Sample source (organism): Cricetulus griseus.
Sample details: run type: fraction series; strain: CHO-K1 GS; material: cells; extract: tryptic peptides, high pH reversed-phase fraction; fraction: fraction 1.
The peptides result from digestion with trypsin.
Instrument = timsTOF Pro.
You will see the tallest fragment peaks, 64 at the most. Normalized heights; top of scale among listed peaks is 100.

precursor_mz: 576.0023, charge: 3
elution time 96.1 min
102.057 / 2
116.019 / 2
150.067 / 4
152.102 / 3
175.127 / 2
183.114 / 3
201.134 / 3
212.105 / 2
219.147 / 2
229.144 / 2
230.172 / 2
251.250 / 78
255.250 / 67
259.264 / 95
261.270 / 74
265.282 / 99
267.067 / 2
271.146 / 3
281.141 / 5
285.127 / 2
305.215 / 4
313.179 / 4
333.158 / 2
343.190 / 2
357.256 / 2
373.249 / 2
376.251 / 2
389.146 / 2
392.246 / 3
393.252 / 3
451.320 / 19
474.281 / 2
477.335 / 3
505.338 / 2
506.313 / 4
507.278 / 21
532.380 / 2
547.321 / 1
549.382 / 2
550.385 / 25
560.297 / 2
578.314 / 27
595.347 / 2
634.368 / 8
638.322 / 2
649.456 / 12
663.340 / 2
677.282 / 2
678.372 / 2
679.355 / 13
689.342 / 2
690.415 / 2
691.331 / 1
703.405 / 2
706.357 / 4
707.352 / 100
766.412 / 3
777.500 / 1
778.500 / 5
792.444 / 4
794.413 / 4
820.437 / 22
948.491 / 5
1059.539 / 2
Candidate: [TMTpro]-SDAELQEVVK[TMTpro]
Chance of being right: 0.99
Modifications: a TMTpro tag on the N-terminus and a TMTpro tag on K10
Formula: C63[13C]14H130N14[15N]4O25
Precursor error: +2.6 ppm
Matched intensity: 34%
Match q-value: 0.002
Termini: one end was not made by the enzyme
Residues whose order the peaks leave open: none
Annotated peaks:
tag ion 305.215
b1 392.246
y1 451.320
b2 507.278
y2-H2O 532.380
y2 550.385
b3-H2O 560.297
b3 578.314
y3 649.456
a4 679.355
b4-H2O 689.342
b4 707.352
y4 778.500
a5 792.444
b5 820.437
b6 948.491